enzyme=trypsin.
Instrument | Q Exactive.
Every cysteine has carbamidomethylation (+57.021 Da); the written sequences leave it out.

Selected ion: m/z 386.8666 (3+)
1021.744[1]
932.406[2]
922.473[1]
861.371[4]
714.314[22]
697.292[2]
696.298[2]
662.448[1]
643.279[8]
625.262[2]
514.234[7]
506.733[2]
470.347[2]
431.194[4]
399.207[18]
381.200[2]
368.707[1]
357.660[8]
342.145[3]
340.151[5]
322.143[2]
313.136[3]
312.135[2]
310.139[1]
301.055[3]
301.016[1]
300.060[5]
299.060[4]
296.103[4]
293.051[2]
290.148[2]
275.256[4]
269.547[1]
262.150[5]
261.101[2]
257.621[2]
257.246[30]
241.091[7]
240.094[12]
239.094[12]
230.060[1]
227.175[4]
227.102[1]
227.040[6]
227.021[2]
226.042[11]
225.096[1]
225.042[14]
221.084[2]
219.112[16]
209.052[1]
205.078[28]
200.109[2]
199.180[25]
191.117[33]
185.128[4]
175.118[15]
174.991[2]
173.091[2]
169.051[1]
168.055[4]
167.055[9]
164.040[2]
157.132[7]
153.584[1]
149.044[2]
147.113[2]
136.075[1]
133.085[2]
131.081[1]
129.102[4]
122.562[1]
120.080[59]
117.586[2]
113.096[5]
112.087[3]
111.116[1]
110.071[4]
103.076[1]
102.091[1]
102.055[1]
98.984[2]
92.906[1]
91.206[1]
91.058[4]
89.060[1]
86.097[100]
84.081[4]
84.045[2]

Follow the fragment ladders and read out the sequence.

Precursor at m/z 386.8666 and 3+, hence neutral mass 1157.578 Da.

y series | from C-terminus | start H2O + H+ (19.018):
y1 175.118: +156.100 = R
y2 262.150: +87.032 = S
y3 399.207: +137.057 = H
y4 514.234: +115.027 = D
y5 643.279: +129.045 = E
y6 714.314: +71.035 = A
y7 861.371: +147.057 = F
What remains between the final y ion and the whole peptide (MH+)? 297.21 = residues not identified by this step

Reading, N- to C-terminus: [297.21 Da]FAEDHSR (unresolved stretches are given as masses).

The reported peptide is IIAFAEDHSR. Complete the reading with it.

IIA accounts for the 297.21 gap (calc. 297.205).
The whole peptide comes to 1157.583 Da, against 1157.578 measured.

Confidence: high
Ions assigned: 175.12 [y1], 262.15 [y2], 399.21 [y3], 200.11 [y3++], 514.23 [y4], 257.62 [y4++], 643.28 [y5], 322.14 [y5++], 714.31 [y6], 357.66 [y6++], 861.37 [y7], 431.19 [y7++], 227.18 [b2], 381.20 [y3-H2O], 625.26 [y5-H2O], 313.14 [y5-H2O++], 696.30 [y6-H2O], 697.29 [y6-NH3], 199.18 [a2], 157.13 [int. IA-CO], 185.13 [int. IA], 191.12 [int. AF-CO], 219.11 [int. AF], 225.10 [int. HS], 290.15 [int. AFA], 84.05 [immonium E-H2O], 86.10 [immonium L/I], 102.06 [immonium E], 110.07 [immonium H], 112.09 [immonium R-NH3], 120.08 [immonium F]